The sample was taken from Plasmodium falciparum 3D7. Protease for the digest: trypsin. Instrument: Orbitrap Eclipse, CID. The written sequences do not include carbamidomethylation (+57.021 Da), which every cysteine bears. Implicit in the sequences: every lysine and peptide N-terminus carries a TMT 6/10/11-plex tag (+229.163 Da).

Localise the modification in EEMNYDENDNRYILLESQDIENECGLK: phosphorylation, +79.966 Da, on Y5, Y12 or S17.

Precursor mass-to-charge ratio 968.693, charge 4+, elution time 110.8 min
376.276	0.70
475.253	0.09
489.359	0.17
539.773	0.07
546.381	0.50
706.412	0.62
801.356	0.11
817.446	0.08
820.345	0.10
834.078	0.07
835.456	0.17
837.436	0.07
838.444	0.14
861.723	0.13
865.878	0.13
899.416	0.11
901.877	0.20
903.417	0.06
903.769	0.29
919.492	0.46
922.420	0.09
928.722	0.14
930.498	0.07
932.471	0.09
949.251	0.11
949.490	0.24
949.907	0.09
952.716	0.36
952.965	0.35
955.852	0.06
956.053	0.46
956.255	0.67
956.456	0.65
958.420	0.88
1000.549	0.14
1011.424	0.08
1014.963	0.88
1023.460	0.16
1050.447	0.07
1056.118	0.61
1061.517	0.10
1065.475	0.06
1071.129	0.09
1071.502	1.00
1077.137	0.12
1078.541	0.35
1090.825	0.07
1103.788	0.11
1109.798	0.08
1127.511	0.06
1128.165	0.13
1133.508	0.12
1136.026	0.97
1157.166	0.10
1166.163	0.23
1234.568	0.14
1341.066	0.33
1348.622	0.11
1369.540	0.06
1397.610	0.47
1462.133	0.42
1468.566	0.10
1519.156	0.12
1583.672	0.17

The site turns out to be S17: EEMNYDENDNRYILLES[+79.9663]QDIENECGLK. The site that agrees with b14^2 at 1014.963, b15^2 at 1071.502 and b16^2 at 1136.026 is S17 and not Y12. S17, not Y5, is consistent with b14^2 at 1014.963, b15^2 at 1071.502 and b16^2 at 1136.026.

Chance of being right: 99%
Marked peaks:
1071.502  b15^2
1136.026  b16^2
1014.963  b14^2
958.420  b13^2
376.276  y1
706.412  y4
546.381  y3
1397.610  b20^2
1462.133  b21^2
1078.541  y7
1341.066  b19^2
949.490  y6
901.877  b12^2
835.456  y5
1583.672  b23^2
489.359  y2
1234.568  b18-98^2
865.878  y12^2
1519.156  b22^2
801.356  y11^2
1348.622  b20-98^2
1061.517  y7-17
820.345  b11^2
475.253  y6^2
932.471  y6-17
922.420  y13^2
949.907  b13-17^2
817.446  y5-18
1011.424  b6
539.773  y7^2
1127.511  b16-17^2
1369.540  b9